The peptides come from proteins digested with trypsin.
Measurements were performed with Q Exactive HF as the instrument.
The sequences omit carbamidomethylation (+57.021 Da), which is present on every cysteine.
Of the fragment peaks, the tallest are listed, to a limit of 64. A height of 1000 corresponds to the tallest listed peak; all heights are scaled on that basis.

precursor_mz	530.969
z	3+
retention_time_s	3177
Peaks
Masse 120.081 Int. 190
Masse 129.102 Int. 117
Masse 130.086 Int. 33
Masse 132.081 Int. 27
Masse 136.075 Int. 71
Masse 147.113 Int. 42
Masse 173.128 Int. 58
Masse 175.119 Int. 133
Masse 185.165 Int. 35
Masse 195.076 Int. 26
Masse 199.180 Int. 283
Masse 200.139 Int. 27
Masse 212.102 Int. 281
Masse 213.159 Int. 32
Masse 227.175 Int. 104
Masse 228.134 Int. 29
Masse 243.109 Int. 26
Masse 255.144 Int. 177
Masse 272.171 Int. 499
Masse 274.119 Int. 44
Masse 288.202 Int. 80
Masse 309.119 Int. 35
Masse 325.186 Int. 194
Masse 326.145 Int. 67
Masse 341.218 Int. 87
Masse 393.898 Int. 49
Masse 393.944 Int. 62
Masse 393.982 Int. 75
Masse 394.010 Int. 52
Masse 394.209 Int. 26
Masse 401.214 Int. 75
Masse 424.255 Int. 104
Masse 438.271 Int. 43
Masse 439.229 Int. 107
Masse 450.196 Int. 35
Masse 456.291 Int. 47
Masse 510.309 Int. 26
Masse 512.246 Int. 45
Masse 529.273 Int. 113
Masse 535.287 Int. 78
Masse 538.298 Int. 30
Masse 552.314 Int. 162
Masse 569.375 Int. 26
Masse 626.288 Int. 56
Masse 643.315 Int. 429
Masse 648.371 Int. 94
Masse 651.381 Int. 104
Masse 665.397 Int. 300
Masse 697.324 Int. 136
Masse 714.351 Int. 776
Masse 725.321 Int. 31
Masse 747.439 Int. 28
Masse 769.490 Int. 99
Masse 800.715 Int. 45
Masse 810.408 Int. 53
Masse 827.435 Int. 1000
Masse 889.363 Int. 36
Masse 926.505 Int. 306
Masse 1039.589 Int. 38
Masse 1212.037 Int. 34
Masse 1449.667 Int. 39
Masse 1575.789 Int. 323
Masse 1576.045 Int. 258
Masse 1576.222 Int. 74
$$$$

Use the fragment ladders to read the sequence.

A neutral mass of 1589.885 Da follows from the precursor at m/z 530.969 with charge 3+.

y series | from C-terminus | start H2O + H+ (19.018):
y1 175.119: +156.101 = R
y2 272.171: +97.052 = P
y3 401.214: +129.043 = E
y4 529.273: +128.059 = Q
y5 643.315: +114.042 = N
y6 714.351: +71.036 = A
y7 827.435: +113.084 = L/I
y8 926.505: +99.070 = V
y9 1039.589: +113.084 = L/I
What remains between the final y ion and the whole peptide (MH+)? 551.30 = an unassigned stretch

b ions read from the N-terminal end; the starting point is a proton (1.007):
b2 227.175: +226.168 = possibly L/I + L/I
b3 341.218: +114.043 = N
b4 438.271: +97.053 = P
b5 552.314: +114.043 = N
b6 665.397: +113.083 = L/I

From these steps alone: [226.168]NPNLVLANQEPR. Each L may be isoleucine.

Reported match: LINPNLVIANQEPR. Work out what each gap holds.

LI weighs 226.168, for the gap of 226.168.
The whole peptide comes to 1589.889 Da, against 1589.885 measured.

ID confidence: very strong, 99%
Annotation: y7+ at 827.435, y6+ at 714.351, y2+ at 272.171, y5+ at 643.315, y8+ at 926.505, b6+ at 665.397, a2+ at 199.180, int NP at 212.102, int INP at 325.186, y2-NH3+ at 255.144, b5+ at 552.314, y6-NH3+ at 697.324, y1+ at 175.119, y4+ at 529.273, int INPN at 439.229, b2+ at 227.175, int PNLV at 424.255, b6-NH3+ at 648.371, b3+ at 341.218, b5-NH3+ at 535.287, y3+ at 401.214, int NPN at 326.145, y5-NH3+ at 626.288, y7-NH3+ at 810.408, y4-NH3+ at 512.246, b4+ at 438.271, y9+ at 1039.589, int LV-CO at 185.165, int LV at 213.159, int IN at 228.134, b7-NH3+ at 747.439, int IN-CO at 200.139, int NQ at 243.109